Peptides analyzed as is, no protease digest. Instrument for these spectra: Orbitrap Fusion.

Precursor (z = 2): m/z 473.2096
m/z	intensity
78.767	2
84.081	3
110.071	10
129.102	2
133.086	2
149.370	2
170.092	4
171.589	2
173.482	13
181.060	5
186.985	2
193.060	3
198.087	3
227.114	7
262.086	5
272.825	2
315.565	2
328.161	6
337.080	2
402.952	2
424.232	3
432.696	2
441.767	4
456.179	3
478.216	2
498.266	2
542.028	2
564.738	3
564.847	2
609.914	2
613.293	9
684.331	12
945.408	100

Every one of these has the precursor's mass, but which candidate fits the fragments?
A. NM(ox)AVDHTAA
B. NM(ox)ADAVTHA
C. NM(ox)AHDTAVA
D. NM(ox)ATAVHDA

B - NM(ox)ADAVTHA. Counting the matched b and y ions gives 3 for A, 6 for B, 3 for C and 3 for D.

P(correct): 99%
Marked peaks: {"Imm-H": 110.07, "b2-CH4SO": 198.09, "y2": 227.11, "b2": 262.09, "y3": 328.16, "y5": 498.27, "y6": 613.29, "y7": 684.33, "precursor": 945.41}